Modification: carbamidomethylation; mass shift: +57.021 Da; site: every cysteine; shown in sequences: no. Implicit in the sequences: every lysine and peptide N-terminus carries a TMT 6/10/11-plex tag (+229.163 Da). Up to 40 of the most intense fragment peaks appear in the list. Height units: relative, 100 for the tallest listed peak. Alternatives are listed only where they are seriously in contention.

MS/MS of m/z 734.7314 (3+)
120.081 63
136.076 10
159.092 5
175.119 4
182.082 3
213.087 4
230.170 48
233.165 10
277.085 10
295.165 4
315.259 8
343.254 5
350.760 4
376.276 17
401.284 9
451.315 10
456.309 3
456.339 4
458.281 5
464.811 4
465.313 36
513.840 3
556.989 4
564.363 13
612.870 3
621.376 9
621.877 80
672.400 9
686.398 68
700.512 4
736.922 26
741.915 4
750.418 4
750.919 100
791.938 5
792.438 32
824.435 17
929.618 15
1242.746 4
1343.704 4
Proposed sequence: LKTQPTDEEM[Oxidation]LFIY, high, 99%
PTMs: oxidation on M10
Elemental formula: C95[13C]8H162N18[15N]2O30S
Mass error: +1.3 ppm
Intensity explained: 77%
Bonds covered: 12 of 13
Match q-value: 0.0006
Source protein: Acyl-CoA-binding protein (Dbi, P31786)
Residues: 16-29
Measured neutral mass: 2201.172 Da
Residues the ladder does not order: L11-F12
Fragment assignments:
* 750.919 = b9++
* 621.877 = b7++
* 686.398 = b8++
* 120.081 = F immonium
* 230.170 = tag ion
* 465.313 = b4++
* 824.435 = b10++
* 929.618 = b4
* 564.363 = b6++
* 136.076 = Y immonium
* 277.085 = int EM[Oxidation]
* 401.284 = b3++
* 315.259 = a1
* 343.254 = b1
* 295.165 = y2
* 741.915 = b9-H2O++
* 700.512 = b2
* 350.760 = b2++
* 1242.746 = b7
* 513.840 = b5++
* 612.870 = b7-H2O++
* 182.082 = y1
* 456.309 = b4-H2O++

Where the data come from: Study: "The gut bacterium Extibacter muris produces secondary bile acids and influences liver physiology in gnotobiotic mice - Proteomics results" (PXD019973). The sample under study is from Mus musculus. Experimental condition: material: liver. Enzyme used for proteolysis: trypsin. Analysis was carried out on Q Exactive HF.